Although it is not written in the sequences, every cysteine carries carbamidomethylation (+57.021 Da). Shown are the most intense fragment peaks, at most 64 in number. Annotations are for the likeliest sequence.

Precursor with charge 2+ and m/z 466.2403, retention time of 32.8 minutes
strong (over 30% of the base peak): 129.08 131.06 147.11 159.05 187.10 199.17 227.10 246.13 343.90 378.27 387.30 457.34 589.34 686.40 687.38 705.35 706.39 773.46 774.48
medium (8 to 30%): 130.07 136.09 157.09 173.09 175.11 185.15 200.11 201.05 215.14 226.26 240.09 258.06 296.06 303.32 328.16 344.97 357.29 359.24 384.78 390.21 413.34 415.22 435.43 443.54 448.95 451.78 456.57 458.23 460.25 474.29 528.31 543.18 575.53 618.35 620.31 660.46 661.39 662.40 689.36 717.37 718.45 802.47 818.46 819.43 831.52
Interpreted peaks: 147.11 = y1 +K | 359.24 = y3 +IV | 474.29 = y4 +D | 589.34 = y5 +D | 686.40 = y6 +P | 343.90 = y6++ | 773.46 = y7 +S | 387.30 = y7++ | 159.05 = b2 +SA | 129.08 = y1-H2O | 131.06 = a2 | 246.13 = b3 or y2 | 457.34 = precursor-H2O++ | 687.38 = y6 13C | 774.48 = y7 13C
Best match: SASPDDIVK
Confidence in the match: 99%
Elemental formula: C39H66N10O16 | Monoisotopic mass: 930.4658 Da | Error: +0.2 ppm | Intensity explained: 40% | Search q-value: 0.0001 | Protein's organism: Homo sapiens | Neutral mass: 930.466 Da | Residues whose order the peaks leave open: S1-A2, I7-V8

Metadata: The material is from Homo sapiens. Experimental condition: strain: HEK293T; material: cells; treatment: biotin; extract: streptavidin pull-down of biotinylated proteins. Protease: trypsin. The spectra come from Orbitrap Fusion, and fragmentation was by HCD. MS2 resolution: low (0.5 m/z tolerance).